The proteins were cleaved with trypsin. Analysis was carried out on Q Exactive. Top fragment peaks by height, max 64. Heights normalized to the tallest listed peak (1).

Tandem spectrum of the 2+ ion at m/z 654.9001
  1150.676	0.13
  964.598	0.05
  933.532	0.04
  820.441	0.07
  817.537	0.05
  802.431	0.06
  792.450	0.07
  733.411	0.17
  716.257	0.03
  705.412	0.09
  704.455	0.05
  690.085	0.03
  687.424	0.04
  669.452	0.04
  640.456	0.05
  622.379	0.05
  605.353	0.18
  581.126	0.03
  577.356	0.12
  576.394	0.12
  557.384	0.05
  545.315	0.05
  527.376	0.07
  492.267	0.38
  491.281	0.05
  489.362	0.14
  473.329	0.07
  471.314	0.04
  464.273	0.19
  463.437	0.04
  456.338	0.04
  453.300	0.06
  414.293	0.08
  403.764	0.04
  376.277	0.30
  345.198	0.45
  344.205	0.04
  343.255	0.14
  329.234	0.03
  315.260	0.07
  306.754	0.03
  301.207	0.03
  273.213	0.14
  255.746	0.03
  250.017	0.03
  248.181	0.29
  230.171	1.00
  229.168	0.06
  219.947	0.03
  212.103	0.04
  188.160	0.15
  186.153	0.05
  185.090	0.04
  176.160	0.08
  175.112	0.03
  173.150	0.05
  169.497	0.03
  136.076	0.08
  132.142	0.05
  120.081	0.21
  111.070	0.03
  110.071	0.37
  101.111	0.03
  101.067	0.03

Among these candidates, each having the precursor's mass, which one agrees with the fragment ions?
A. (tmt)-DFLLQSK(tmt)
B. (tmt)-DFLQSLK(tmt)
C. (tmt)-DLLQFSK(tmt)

B
Counting the matched b and y ions gives 8 for A, 12 for B and 4 for C.

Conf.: near certain, 99%
Peak assignments: 376.277 y_1+, 489.362 y_2+, 576.394 y_3+, 704.455 y_4+, 817.537 y_5+, 964.598 y_6+, 345.198 b_1+, 492.267 b_2+, 605.353 b_3+, 733.411 b_4+, 820.441 b_5+, 933.532 b_6+, 687.424 y_4-NH3+, 802.431 b_5-H2O+, 464.273 a_2+, 577.356 a_3+, 705.412 a_4+, 792.450 a_5+, 120.081 immonium F, 230.171 cleaved tag